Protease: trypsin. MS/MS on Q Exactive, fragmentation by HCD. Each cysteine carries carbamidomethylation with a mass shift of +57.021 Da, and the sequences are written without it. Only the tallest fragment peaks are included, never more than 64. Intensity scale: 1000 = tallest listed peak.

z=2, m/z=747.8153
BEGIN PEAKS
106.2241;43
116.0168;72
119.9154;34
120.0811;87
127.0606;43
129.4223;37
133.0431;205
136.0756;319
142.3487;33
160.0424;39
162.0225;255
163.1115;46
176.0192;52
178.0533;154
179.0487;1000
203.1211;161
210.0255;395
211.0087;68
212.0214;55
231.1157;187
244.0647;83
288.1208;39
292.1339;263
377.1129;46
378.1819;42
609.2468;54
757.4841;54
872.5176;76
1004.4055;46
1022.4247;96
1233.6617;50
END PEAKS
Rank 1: MVFTSSADGGSYIC (favoured, 80%)
Peak identities:
  120.0811 imm F
  133.0431 imm C(cam)
  136.0756 imm Y
  179.0487 y1
  203.1211 a2
  231.1157 b2
  292.1339 y2
  378.1819 b3
  1022.4247 b11-H2O